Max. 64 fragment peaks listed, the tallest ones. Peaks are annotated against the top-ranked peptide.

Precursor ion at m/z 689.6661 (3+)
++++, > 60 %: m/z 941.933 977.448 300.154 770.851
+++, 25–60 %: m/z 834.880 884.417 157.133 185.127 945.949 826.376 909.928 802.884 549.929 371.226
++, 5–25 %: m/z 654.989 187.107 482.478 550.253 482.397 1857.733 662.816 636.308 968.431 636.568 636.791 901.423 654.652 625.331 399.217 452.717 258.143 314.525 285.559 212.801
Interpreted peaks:
662.816: y10 2+
770.851: y12 2+ +TD
834.880: y13 2+ +Q
884.417: y14 2+ +V
941.933: y15 2+ +D
977.448: y16 2+ +A
185.127: b2 +IA
300.154: b3 +D
399.217: b4 +V
258.143: y2-NH3
802.884: y13-CH4SO 2+
826.376: y13-NH3 2+
909.928: y15-CH4SO 2+
968.431: y16-H2O 2+
157.133: a2
371.226: a4
Rank 1: IADVQTDYNDRPM(ox)KEQK (confidence 90%)
Mods: oxidation on M13
Monoisotopic mass: 2065.9739 Da
Precursor mass error: +1.3 ppm
Bonds covered: 6 of 16
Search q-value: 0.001
Organism: Enterocloster citroniae
Observed mass: 2065.976 Da
Order not fixed by the main ion series: T6-D7, Y8-K17

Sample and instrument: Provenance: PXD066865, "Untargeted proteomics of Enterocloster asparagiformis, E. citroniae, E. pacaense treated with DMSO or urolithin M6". Recorded for this sample: material: cell lysate; treatment: vehicle (DMSO); time: 4 h. Digestion enzyme: trypsin. MS instrument: Orbitrap Fusion.